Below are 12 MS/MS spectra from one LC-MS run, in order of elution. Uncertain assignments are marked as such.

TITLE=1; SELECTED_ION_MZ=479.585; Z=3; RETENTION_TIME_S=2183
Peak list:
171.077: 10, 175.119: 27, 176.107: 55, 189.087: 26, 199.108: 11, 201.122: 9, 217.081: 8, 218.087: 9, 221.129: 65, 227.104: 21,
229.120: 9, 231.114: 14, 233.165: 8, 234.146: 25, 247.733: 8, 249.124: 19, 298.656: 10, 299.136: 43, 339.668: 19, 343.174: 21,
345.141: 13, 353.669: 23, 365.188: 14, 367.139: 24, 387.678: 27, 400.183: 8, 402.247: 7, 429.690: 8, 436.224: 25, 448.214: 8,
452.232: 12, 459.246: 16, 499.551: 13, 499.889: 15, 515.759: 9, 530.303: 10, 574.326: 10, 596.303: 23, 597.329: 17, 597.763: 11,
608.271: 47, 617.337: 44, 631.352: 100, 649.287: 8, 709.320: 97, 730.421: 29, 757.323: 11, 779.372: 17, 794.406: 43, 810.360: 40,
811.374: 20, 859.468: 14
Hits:
- ADRHPELSQNLR isolated at M+1 [highly likely, 90%]
PTMs: none | Molecular formula: C59H98N22O20 | Calculated mass: 1434.7328 Da
Ion assignments: 617.337 (y5), 730.421 (y6), 175.119 (y1), 353.669 (b6^2), 343.174 (b3), 859.468 (y7), 530.303 (y4), 402.247 (y3)

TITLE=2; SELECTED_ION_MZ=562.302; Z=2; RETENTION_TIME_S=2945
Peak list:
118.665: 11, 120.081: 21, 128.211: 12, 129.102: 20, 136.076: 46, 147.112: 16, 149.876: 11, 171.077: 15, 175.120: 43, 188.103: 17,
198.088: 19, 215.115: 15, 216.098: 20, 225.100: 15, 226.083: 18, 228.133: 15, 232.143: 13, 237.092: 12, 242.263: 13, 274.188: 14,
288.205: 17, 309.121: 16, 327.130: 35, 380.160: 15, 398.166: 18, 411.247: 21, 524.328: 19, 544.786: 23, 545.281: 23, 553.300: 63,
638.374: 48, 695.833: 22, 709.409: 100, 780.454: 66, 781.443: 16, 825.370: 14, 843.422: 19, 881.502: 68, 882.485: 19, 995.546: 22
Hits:
- QNTAANLHVR [almost certain, 99%]
PTMs: none | Molecular formula: C46H78N18O15 | Calculated mass: 1122.5894 Da | Termini: one end was not made by the enzyme
Ion assignments: 709.409 (y6), 881.502 (y8), 780.454 (y7), 553.300 (parent-18^2), 638.374 (y5), 175.120 (y1), 327.130 (b3-17), 995.546 (y9), 411.247 (y3), 216.098 (NT internal), 198.088 (NT-18 internal), 524.328 (y4), 226.083 (b2-17), 398.166 (b4-17), 188.103 (NT-28 internal), 228.133 (NL internal), 225.100 (b2-18), 215.115 (a2), 274.188 (y2)

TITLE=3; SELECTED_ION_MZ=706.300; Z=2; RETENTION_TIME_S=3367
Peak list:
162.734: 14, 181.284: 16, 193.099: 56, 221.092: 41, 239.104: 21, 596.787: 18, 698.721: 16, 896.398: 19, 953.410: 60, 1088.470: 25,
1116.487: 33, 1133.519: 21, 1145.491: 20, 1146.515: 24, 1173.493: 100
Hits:
- YDSRPGGYGYGYG [highly likely, 90%]
PTMs: none | Molecular formula: C64H82N16O21 | Calculated mass: 1410.5840 Da | Termini: one end was not made by the enzyme
Ion assignments: 1173.493 (b11), 953.410 (b9), 221.092 (y2-18), 1116.487 (b10), 1133.519 (y11), 239.104 (y2), 896.398 (b8)

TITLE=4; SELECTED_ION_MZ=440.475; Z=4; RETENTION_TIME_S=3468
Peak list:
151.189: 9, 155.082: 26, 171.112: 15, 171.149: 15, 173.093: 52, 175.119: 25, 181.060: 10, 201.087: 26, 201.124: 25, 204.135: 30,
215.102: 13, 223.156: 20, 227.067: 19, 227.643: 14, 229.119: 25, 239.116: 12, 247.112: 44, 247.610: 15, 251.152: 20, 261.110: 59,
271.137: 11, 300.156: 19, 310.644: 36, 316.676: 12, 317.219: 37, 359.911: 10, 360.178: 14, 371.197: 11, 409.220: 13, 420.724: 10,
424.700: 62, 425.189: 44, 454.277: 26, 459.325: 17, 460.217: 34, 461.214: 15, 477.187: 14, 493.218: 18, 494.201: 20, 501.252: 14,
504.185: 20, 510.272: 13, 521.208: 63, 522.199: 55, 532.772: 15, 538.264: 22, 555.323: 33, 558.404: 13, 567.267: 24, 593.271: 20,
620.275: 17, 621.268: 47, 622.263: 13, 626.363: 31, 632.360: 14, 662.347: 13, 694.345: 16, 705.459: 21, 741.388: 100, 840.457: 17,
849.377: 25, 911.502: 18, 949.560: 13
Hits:
- QDGT[Dehydrated]HVVEAVDATHIGK [about even, 60%]
- QDGTHVVE[Dehydrated]AVDATHIGK [less likely, 15%]
- QD[Dehydrated]GTHVVEAVDATHIGK [less likely, 10%]
Ion assignments under the best match: 741.388 (y7), 521.208 (b5), 424.700 (b8^2), 261.110 (b5^2), 173.093 (AT internal), 317.219 (y3), 310.644 (b6^2), 460.217 (b9^2), 555.323 (y5), 626.363 (y6), 204.135 (y2), 454.277 (y4), 201.087 (EA internal), 155.082 (AT-18 internal), 201.124 (VE-28 internal), 229.119 (VE internal), 567.267 (b11^2), 538.264 (b16^3), 504.185 (b5-17), 223.156 (HI-28 internal), 251.152 (HI internal), 227.067 (b2-17), 300.156 (VEA internal), 911.502 (y9), 493.218 (a5), 840.457 (y8), 620.275 (b6), 171.112 (AV internal), 227.643 (y4^2), 360.178 (b7^2), 409.220 (THIG internal), 215.102 (VD internal), 239.116 (TH internal), 371.197 (y7^2)

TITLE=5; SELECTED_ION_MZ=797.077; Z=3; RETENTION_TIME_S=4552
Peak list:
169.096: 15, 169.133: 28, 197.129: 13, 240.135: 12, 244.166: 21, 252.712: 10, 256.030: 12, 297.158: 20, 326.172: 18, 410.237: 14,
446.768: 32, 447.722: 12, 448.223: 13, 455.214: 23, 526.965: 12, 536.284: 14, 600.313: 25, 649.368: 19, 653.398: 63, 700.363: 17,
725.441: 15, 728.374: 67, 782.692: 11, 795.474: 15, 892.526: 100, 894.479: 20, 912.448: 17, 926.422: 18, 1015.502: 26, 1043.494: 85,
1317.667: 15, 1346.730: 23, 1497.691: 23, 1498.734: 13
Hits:
- SREVQQPSMPVEEPAAPAQLPK [highly likely, 90%]
PTMs: none | Molecular formula: C103H169N29O34S | Calculated mass: 2388.2107 Da | Termini: one end was not made by the enzyme
Ion assignments: 892.526 (y9), 1043.494 (b9), 728.374 (b6), 653.398 (y6), 446.768 (y9^2), 169.133 (PV-28 internal), 1015.502 (a9), 600.313 (b5), 455.214 (PVEE internal), 1346.730 (y13), 1497.691 (b13), 244.166 (y2), 297.158 (PAQ internal), 326.172 (PVE internal), 912.448 (b8), 169.096 (PA internal), 795.474 (y8), 536.284 (PAAPAQ internal), 410.237 (PAQL internal), 197.129 (PV internal), 448.223 (b8-17^2), 447.722 (b8-18^2), 240.135 (PAA internal)

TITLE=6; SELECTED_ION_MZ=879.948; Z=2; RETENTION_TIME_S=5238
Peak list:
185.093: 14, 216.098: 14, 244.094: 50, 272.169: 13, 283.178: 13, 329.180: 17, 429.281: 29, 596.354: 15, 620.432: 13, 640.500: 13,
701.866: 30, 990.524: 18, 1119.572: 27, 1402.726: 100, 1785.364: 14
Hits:
- GDAIPSVEVFEGEPGKK [highly likely, 90%]
PTMs: none | Molecular formula: C78H123N19O27 | Calculated mass: 1757.8836 Da | Termini: one end was not made by the enzyme
Ion assignments: 1402.726 (y13), 244.094 (b3), 701.866 (y13^2), 429.281 (y4), 1119.572 (y10), 990.524 (y9), 216.098 (a3), 185.093 (PS internal), 283.178 (PGK internal)

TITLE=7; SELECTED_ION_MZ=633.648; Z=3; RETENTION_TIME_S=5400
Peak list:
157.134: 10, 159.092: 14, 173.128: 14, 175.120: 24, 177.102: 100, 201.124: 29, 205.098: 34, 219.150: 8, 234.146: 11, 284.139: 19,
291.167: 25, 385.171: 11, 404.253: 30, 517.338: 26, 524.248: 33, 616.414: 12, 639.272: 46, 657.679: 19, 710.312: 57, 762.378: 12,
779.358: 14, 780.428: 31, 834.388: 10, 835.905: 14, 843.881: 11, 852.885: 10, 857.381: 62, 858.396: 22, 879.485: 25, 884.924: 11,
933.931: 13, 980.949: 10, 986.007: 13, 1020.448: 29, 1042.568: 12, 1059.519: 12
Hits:
- KAPVPTGEVYFADSFDR [highly likely, 90%]
PTMs: none | Molecular formula: C87H127N21O27 | Calculated mass: 1897.9210 Da | Termini: one end was not made by the enzyme
Ion assignments: 857.381 (y7), 710.312 (y6), 639.272 (y5), 524.248 (y4), 780.428 (b8), 1020.448 (y8), 175.120 (y1), 1042.568 (b10), 385.171 (PTGE internal)

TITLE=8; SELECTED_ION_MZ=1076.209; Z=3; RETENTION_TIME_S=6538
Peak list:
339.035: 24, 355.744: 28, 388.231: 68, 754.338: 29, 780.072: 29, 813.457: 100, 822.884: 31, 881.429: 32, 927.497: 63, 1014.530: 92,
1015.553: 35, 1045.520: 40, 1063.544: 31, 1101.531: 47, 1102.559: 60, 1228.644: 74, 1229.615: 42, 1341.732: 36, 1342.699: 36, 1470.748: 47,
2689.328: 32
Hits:
- KPQNLNDAYGPPSNFLEIDVSNPQTVGVGR [highly likely, 90%]
PTMs: none | Molecular formula: C141H220N40O47 | Calculated mass: 3225.6055 Da | Termini: one end was not made by the enzyme
Ion assignments: 813.457 (y8), 1014.530 (y10), 1228.644 (y12), 388.231 (y4), 927.497 (y9), 1470.748 (y14), 1101.531 (b10), 1063.544 (y20^2)

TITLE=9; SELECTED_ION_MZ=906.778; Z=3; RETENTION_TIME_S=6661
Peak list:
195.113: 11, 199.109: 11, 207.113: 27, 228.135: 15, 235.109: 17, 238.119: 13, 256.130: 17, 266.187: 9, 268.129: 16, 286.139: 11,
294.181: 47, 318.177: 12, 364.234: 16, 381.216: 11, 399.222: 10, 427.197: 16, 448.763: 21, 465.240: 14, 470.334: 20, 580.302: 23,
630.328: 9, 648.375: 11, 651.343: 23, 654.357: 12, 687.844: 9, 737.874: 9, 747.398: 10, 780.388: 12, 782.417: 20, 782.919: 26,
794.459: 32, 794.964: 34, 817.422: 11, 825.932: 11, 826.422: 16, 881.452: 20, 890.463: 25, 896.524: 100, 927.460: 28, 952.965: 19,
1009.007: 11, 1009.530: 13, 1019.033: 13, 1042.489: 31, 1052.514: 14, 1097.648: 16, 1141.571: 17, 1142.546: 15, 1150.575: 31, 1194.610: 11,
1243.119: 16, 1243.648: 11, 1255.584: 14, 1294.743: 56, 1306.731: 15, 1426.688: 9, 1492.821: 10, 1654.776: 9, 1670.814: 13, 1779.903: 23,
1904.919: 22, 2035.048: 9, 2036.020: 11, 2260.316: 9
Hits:
- FSPSPVAQPHSSAGLNVDFESVFGNK [almost certain, 99%]
PTMs: none | Molecular formula: C122H180N32O39 | Calculated mass: 2717.3085 Da | Termini: one end was not made by the enzyme
Ion assignments: 1042.489 (y9), 1150.575 (y22^2), 927.460 (y8), 207.113 (a2), 651.343 (y6), 1904.919 (y18), 952.965 (y18^2), 235.109 (b2), 1141.571 (y10), 465.240 (y4), 1255.584 (y11), 1052.514 (y20^2), 1670.814 (y16), 318.177 (y3), 780.388 (y7), 381.216 (PSPV internal)

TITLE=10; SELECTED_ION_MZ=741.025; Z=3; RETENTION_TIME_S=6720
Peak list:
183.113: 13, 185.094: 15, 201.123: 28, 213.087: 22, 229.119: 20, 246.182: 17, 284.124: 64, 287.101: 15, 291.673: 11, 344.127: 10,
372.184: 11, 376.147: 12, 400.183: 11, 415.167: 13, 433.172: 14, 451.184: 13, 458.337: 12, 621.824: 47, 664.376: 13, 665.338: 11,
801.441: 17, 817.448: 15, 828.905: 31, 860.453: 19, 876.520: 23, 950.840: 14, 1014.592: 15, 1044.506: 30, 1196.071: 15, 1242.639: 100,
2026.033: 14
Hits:
- ETYGLPDAMPASWHNLVYR isolated at M+1 [highly likely, 90%]
PTMs: none | Molecular formula: C101H146N26O29S | Calculated mass: 2219.0470 Da
Ion assignments: 1242.639 (y10), 284.124 (PDA internal), 621.824 (y10^2), 828.905 (y14^2), 213.087 (b2-18), 801.441 (y6), 433.172 (b4-18), 451.184 (b4), 664.376 (y5), 415.167 (PDAM internal), 376.147 (b3-18)

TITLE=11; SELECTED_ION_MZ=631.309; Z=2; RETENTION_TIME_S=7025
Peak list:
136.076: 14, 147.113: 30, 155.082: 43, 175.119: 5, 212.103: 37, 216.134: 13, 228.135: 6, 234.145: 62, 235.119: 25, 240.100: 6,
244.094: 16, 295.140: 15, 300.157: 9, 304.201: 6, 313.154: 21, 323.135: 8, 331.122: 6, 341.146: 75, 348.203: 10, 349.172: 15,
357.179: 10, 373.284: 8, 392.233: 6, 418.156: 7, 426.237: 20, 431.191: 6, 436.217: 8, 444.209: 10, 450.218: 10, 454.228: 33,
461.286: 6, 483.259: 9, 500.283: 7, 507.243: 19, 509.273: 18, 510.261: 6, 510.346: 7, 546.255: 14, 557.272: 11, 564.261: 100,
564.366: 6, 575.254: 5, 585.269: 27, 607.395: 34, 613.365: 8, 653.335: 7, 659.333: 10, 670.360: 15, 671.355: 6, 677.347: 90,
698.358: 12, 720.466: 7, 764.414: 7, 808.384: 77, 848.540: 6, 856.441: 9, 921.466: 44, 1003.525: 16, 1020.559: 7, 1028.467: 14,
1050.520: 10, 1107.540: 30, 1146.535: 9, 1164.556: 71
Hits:
- PGGELMLGGTDSK [almost certain, 99%]
PTMs: none | Molecular formula: C52H88N14O20S | Calculated mass: 1260.6020 Da | Termini: one end was not made by the enzyme
Ion assignments: 564.261 (y6), 677.347 (y7), 808.384 (y8), 341.146 (b4), 1164.556 (y12), 234.145 (y2), 921.466 (y9), 155.082 (b2), 212.103 (b3), 454.228 (b5), 1107.540 (y11), 147.113 (y1), 585.269 (b6), 426.237 (a5), 507.243 (y5), 244.094 (GGE internal), 349.172 (y3), 670.360 (a7), 1028.467 (b11), 546.255 (y6-18), 216.134 (y2-18), 698.358 (b7), 557.272 (a6), 1050.520 (y10), 659.333 (y7-18), 357.179 (GGEL internal), 450.218 (y4), 300.157 (GEL internal), 1146.535 (y12-18), 436.217 (b5-18), 323.135 (b4-18), 331.122 (GGTD internal), 228.135 (LGG internal)

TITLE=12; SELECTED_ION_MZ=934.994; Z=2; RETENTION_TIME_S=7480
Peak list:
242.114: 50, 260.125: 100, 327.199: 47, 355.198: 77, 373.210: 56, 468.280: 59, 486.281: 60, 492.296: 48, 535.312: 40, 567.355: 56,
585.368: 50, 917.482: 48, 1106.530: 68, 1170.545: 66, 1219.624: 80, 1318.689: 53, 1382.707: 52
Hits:
- TGTIIVIDMLM[Oxidation]ESISTK isolated at M+1 [about even, 45%]
- TGTIIVIDM[Oxidation]LMESISTK isolated at M+1 [about even, 45%]
Ion assignments under the best match: 260.125 (b3), 1219.624 (y11-64), 355.198 (b4-18), 1170.545 (y10), 468.280 (b5-18), 567.355 (b6-18), 373.210 (b4), 1382.707 (y12), 585.368 (b6), 242.114 (b3-18), 535.312 (y5)

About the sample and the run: Organism: Mus musculus. The digesting enzyme was trypsin. Data were collected with HCD fragmentation on Orbitrap Exploris 480.